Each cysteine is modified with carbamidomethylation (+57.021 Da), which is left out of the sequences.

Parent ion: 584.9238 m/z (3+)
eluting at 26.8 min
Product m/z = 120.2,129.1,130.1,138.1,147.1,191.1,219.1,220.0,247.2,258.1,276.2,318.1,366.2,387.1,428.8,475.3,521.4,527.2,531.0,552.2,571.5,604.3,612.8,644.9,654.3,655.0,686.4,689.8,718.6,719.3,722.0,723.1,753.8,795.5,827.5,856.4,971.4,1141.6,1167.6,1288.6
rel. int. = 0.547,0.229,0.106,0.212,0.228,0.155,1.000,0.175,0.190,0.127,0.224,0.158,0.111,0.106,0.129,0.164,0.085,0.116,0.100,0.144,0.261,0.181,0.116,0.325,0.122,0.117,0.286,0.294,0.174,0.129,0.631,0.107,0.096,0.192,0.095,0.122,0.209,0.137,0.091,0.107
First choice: VFAM[+15.9949]M[+15.9949]GIDHDEAQEK
Certainty: 99%
Mods: oxidation on M4 and oxidation on M5; Bonds covered: 12 of 14; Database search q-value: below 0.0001; Protein: Aspartate--tRNA(Asp/Asn) ligase (aspS, A0QWN3); Position in protein: 499-513; Protein's organism: Mycolicibacterium smegmatis; Stretches of unproven order: G6-I7, A12-Q13
Ions assigned: 120.2 = imm. F; 129.1 = y1-H2O; 147.1 = y1; 219.1 = a2; 247.2 = b2; 258.1 = y2-H2O; 276.2 = y2; 318.1 = b3; 387.1 = y3-NH3; 428.8 = y7++; 475.3 = y4; 552.2 = y14+++; 571.5 = y10++; 604.3 = y5; 644.9 = y11++; 718.6 = y12++; 719.3 = y6; 753.8 = y13++; 827.5 = y14++; 856.4 = y7; 971.4 = y8; 1141.6 = y10; 1288.6 = y11

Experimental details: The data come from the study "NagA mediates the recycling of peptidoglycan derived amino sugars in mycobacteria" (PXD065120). Sample origin: Mycolicibacterium smegmatis. Sample conditions: material: whole cells; medium: Middlebrook 7H9; time: mid-exponential phase (OD600 0.8); genotype: nagA deletion mutant. The digesting enzyme was trypsin. The mass spectrometer was Orbitrap Fusion. The fragment scans are low resolution (about ±0.5 m/z).